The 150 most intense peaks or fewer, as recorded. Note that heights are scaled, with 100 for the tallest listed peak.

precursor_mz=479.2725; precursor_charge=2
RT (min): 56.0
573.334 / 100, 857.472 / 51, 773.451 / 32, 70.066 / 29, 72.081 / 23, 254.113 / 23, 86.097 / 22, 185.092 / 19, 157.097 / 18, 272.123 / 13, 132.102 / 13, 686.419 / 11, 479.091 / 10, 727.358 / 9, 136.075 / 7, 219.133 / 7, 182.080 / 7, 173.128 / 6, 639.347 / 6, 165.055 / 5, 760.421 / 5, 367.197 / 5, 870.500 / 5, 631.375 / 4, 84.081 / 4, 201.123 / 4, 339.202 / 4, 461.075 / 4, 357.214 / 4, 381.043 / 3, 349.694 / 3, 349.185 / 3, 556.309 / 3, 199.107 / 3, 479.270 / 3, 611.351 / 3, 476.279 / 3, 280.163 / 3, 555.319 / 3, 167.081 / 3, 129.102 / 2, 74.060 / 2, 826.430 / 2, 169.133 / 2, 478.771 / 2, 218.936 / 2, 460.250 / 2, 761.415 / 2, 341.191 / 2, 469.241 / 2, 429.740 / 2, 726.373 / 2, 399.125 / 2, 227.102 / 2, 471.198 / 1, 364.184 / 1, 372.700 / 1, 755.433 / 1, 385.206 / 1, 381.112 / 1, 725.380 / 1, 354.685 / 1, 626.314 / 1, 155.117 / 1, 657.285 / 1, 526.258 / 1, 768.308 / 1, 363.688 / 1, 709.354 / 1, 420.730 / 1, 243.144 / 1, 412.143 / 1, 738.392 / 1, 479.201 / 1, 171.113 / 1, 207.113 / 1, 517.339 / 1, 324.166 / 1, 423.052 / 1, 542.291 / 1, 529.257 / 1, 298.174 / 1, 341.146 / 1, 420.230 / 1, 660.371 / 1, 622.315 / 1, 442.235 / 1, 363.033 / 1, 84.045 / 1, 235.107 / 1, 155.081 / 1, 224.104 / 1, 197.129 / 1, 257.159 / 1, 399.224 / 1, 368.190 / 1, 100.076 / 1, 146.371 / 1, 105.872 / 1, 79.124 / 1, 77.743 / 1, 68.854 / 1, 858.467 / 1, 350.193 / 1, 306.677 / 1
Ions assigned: immonium P (70.066), immonium T (74.060), immonium L/I (86.097), y1 (132.102), a2 (157.097), b2-H2O (167.081), int(SL-CO) (173.128), b2 (185.092), int(SL) (201.123), b3-H2O (254.113), b3 (272.123), int(PSL-H2O) (280.163), int(PSL) (298.174), int(PSR) (341.191), b7-NH3²⁺ (354.685), a4 (357.214), b4-H2O (367.197), b4 (385.206), y4 (476.279), precursor²⁺ (479.270), y5-H2O (555.319), y5-NH3 (556.309), y5 (573.334), y6 (686.419), y7-H2O (755.433), y7 (773.451), b8 (826.430), y8 (870.500)
Sequence: SPSLPSRTL
ID confidence: near certain
Competing matches: none close
Modifications: none | Molecular formula: C41H72N12O14 | Theoretical neutral mass: 956.5291 Da | Precursor error: +1.4 ppm | Share of listed intensity explained: 60% | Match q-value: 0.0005 | Protein: GATOR1 complex protein DEPDC5 (DEPDC5, O75140) | Position in protein: 503-511 | Precursor neutral mass: 956.530 Da | Stretches of unproven order: S6-T8

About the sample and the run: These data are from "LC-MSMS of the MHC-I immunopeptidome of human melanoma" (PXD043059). Sampled organism(s): Homo sapiens. Conditions of this sample: extract: MHC class I immunoprecipitated peptides. The peptides went into the measurement without being digested by a protease. Data were collected on orbitrap.